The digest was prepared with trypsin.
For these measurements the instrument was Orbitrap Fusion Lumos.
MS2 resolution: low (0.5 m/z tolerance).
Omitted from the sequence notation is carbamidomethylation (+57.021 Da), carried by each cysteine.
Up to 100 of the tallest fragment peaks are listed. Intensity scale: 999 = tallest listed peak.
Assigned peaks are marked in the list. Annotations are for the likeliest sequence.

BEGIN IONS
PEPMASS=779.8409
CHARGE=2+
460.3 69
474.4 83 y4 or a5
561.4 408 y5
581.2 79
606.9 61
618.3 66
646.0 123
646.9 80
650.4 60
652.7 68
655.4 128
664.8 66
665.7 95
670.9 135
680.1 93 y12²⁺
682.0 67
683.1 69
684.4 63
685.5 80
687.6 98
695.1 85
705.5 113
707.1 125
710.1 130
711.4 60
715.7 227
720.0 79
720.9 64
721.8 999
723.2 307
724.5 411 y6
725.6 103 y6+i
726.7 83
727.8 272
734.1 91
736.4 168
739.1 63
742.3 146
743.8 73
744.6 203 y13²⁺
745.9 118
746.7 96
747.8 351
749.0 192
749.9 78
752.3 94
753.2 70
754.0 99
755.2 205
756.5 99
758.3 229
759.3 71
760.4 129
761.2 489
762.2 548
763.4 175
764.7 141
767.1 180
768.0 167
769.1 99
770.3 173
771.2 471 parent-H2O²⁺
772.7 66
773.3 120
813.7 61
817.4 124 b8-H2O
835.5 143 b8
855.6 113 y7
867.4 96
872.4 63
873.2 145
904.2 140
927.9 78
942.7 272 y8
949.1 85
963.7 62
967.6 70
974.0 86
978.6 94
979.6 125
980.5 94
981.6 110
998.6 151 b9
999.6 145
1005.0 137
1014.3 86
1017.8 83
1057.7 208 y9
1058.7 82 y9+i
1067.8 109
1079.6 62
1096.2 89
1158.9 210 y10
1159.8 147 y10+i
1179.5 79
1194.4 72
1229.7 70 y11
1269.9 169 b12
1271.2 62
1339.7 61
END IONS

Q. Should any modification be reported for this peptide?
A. No modification to report.

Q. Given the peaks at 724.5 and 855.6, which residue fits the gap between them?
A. Taking the difference yields 131.1, in agreement with methionine (M), residue mass 131.0.

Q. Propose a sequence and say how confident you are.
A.
1. AEEATDSMYSAIDR 99%

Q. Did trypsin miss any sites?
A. Missed sites: 0.

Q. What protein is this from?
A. Sigma 54 modulation/S30EA ribosomal protein C-terminal domain-containing protein (SELMODRAFT_175159, D8RXJ5), residues 125 to 138; number of other genes with the same peptide: 1.

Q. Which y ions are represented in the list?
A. y5, y6, y7, y8, y9, y10, y11, y12 and y13.

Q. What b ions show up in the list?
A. b8, b9 and b12.